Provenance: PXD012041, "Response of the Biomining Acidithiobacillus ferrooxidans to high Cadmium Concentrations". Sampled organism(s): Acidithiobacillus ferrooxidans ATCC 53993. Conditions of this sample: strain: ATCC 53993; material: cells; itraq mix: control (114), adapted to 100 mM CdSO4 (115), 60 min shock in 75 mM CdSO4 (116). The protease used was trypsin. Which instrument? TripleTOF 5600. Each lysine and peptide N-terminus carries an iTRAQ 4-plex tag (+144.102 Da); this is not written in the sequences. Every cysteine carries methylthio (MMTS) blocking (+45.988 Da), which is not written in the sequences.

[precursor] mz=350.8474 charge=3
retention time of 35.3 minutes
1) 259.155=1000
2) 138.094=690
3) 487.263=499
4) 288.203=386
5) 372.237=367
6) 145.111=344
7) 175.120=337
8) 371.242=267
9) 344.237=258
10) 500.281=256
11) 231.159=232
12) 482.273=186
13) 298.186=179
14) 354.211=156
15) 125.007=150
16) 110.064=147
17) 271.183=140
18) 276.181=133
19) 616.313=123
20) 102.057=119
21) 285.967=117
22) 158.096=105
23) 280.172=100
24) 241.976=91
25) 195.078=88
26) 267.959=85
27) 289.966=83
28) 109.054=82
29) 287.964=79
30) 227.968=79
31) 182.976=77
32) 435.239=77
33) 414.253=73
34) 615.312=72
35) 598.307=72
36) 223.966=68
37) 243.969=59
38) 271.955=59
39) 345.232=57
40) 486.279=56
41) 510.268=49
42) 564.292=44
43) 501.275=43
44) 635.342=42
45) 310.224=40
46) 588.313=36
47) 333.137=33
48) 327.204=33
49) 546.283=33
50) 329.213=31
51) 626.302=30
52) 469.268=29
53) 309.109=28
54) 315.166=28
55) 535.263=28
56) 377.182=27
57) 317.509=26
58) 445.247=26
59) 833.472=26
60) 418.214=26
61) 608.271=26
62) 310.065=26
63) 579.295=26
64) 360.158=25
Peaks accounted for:
| m/z | ion |
|---|---|
| 175.120 | y1 +R |
| 288.203 | y2 +I |
| 435.239 | y3 +M(+15.99) |
| 259.155 | b1 +N |
| 372.237 | b2 +I |
| 487.263 | b3 +D |
| 616.313 | b4 +E |
| 371.242 | y3-64 |
| 418.214 | y3-17 |
| 500.281 | y4-64 |
| 615.312 | y5-64 |
| 231.159 | a1 |
| 588.313 | a4 |
| 145.111 | whole tag |
Putative peptide: NIDEM(+15.99)IR [0.65] or NIDEM(+15.99)LR [0.30]
Leucine and isoleucine cannot be told apart here.
Measured neutral mass: 1049.520 Da